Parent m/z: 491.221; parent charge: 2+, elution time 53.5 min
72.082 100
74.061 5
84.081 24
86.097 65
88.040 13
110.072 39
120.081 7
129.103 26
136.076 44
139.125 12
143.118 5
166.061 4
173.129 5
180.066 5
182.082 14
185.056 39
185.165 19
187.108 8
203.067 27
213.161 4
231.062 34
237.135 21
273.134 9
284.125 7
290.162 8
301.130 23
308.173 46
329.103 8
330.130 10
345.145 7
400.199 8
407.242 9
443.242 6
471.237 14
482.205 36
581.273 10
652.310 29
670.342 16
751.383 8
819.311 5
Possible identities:
* DDVAVHYY, 99%
Formula: C45H60N10O15
Explained intensity: 64%
Bond coverage: 6 of 7
Measured neutral mass: 980.427 Da
Residues the ladder does not order: none
Ions assigned:
72.082: immonium V
308.173: int(AVH)
136.076: immonium Y
110.072: immonium H
482.205: y3
231.062: b2
652.310: y5
203.067: a2
301.130: int(HY)
237.135: int(VH)
471.237: int(AVHY)
182.082: y1
88.040: a1
581.273: y4
330.130: b3
407.242: int(VAVH)
273.134: int(HY-CO)
751.383: y6
400.199: int(VHY)
345.145: y2

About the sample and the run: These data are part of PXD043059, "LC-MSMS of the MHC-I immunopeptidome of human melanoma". The sample analysed here came from Homo sapiens. Conditions of this sample: extract: MHC class I immunoprecipitated peptides. No protease step here; the peptides were measured undigested. Measurements were performed with orbitrap as the instrument.